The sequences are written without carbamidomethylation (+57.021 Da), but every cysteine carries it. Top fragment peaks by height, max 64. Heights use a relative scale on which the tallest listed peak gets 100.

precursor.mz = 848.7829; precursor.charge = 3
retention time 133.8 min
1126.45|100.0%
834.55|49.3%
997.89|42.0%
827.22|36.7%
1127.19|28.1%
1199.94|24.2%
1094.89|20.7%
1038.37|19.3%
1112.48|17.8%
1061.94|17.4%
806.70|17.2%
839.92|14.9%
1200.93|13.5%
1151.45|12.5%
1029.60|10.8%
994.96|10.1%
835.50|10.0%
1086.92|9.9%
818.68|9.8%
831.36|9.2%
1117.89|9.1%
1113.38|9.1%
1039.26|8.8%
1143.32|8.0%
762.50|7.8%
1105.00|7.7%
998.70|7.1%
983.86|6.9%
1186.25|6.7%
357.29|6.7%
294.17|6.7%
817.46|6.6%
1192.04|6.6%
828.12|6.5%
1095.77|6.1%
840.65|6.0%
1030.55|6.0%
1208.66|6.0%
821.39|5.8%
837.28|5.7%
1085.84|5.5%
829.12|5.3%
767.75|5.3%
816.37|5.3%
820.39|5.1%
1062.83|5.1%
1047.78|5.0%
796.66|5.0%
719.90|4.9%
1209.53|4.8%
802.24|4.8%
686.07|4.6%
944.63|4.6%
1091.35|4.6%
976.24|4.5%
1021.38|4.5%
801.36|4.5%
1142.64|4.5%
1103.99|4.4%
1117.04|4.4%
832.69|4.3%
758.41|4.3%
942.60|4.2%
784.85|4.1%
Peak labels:
m/z 294.17: y2
m/z 357.29: b3
m/z 806.70: b14 2+
m/z 816.37: y7-H2O
m/z 817.46: y7-NH3
m/z 834.55: y7
m/z 835.50: y7 isotope
m/z 942.60: b9
m/z 994.96: y17 2+
m/z 997.89: b18 2+
m/z 1038.37: y18 2+
m/z 1061.94: b19 2+
m/z 1094.89: y19 2+
m/z 1126.45: b20 2+
m/z 1151.45: y20 2+
m/z 1199.94: b21 2+
Ranked matches:
1. [+43.0058]-TVILSTGARWRNVNVPGEQEFK (confidence 85%)
Chemical formula: C112H178N34O34
Calculated mass: 2543.3245 Da
Mass error: +0.9 ppm
Bonds covered: 11 of 21
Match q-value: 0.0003
Protein match: NADH dehydrogenase (ahpF, P42974)
Protein's organism: Bacillus subtilis
Order not fixed by the main ion series: T1-V2, T6-R9, W10-N14, P16-E18

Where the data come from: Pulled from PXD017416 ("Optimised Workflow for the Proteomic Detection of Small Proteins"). Species sampled: Bacillus subtilis subsp. subtilis str. 168. The sample: strain: 168 trp+; material: cells; extract: Lys-C digest; method: LTQ Orbitrap Elite, CID. Ion dissociation was performed by CID. Low-resolution MS/MS; allow 0.5 m/z on fragment masses.